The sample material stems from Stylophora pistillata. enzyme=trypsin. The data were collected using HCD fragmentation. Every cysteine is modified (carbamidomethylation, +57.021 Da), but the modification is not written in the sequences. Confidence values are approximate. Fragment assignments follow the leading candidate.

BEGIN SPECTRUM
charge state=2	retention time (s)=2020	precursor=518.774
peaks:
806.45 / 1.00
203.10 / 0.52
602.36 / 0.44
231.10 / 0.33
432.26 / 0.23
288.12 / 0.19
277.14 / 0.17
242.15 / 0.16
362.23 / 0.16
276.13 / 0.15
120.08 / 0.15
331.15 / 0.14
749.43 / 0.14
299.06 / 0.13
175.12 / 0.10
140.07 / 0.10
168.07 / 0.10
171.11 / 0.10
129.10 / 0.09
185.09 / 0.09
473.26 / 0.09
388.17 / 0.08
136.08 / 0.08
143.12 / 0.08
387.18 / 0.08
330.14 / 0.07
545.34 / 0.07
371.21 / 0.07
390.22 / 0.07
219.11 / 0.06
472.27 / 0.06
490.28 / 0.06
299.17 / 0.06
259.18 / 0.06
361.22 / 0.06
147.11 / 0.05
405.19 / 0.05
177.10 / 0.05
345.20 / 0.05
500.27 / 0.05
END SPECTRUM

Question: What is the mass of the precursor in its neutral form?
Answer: 1035.533 Da, obtained as 2 × (m/z − 1.00728).

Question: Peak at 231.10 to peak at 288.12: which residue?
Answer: Gap 57.02: glycine (G), residue mass 57.02.

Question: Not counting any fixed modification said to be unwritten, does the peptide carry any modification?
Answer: No.

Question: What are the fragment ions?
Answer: y1 = 175.12, y4 = 432.26, y5 = 545.34, y6 = 602.36, y7 = 749.43, y8 = 806.45, b2 = 231.10, b3 = 288.12, a2 = 203.10, int(GI-CO) = 143.12, int(GI) = 171.11, imm. F = 120.08

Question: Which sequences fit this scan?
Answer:
#1 TEGFGISGLR	99%

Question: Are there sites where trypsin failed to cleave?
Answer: None.

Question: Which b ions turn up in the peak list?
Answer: b2 and b3.